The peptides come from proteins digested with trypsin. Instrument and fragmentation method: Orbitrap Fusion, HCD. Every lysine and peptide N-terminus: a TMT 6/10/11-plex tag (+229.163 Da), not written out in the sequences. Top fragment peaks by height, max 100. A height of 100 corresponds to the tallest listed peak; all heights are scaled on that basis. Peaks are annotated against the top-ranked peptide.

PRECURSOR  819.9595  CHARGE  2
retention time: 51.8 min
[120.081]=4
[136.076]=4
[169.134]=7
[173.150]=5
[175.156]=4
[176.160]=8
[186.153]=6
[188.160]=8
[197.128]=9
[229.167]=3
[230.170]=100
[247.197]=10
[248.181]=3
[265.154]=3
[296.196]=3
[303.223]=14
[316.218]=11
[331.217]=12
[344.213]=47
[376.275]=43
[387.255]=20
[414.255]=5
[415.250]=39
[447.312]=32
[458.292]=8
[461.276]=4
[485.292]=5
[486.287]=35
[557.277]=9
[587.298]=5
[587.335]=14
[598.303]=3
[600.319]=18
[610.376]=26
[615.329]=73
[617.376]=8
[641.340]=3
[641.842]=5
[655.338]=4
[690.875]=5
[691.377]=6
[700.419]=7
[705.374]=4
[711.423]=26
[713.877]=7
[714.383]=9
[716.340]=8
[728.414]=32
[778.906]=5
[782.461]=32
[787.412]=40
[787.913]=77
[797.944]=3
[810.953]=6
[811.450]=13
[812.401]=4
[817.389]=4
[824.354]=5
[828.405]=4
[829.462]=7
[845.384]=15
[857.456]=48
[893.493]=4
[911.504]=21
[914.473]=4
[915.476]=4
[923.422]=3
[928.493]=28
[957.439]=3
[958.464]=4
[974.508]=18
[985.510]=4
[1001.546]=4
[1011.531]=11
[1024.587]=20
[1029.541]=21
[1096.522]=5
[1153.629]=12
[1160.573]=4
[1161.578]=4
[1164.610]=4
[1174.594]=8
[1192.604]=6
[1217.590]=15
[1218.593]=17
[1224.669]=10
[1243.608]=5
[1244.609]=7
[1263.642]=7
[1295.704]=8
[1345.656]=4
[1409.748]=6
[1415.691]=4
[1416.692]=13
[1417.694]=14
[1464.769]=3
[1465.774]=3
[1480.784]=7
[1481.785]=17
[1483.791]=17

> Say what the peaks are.
136.076	immonium Y
230.170	cleaved tag
316.218	a1
344.213	b1
376.275	y1
387.255	a2
415.250	b2
447.312	y2
458.292	a3
486.287	b3
587.335	a4
598.303	b4-NH3
610.376	y3
615.329	b4
700.419	a5
711.423	y4
728.414	b5
782.461	y5
810.953	prec-H2O++
811.450	prec-NH3++
829.462	a6
857.456	b6
893.493	y6-H2O
911.504	y6
928.493	b7
1001.546	a8
1011.531	b8-H2O
1024.587	y7
1029.541	b8
1153.629	y8
1164.610	a9
1174.594	b9-H2O
1192.604	b9
1224.669	y9
1263.642	b10
1295.704	y10

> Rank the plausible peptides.
NAAELEATYAK
Probability correct: 0.99

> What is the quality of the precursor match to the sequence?
Since the calculated m/z is 819.9588, the error works out to +0.9 ppm.

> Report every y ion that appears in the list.
y1, y2, y3, y4, y5, y6, y7, y8, y9 and y10.